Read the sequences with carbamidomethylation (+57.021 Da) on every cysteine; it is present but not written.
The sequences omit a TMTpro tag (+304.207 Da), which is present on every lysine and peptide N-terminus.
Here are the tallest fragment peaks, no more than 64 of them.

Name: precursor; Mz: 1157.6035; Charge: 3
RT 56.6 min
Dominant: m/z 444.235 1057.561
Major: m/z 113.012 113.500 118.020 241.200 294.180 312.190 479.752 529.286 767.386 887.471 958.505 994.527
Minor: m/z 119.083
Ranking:
#1 THTQDAVPLTLGQEFSGYVQQVQYAMVR, 60%
Peak identities: b5^2 444.24; b6^2 479.75; b7^2 529.29; y6 767.39; b5 887.47; b6 958.51; y8 994.53; b7 1057.56

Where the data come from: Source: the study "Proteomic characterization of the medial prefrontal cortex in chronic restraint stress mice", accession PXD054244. Sampled organism(s): Mus musculus. Experimental condition: material: medial prefrontal cortex. Digest: trypsin. These spectra were measured on Orbitrap Fusion Lumos.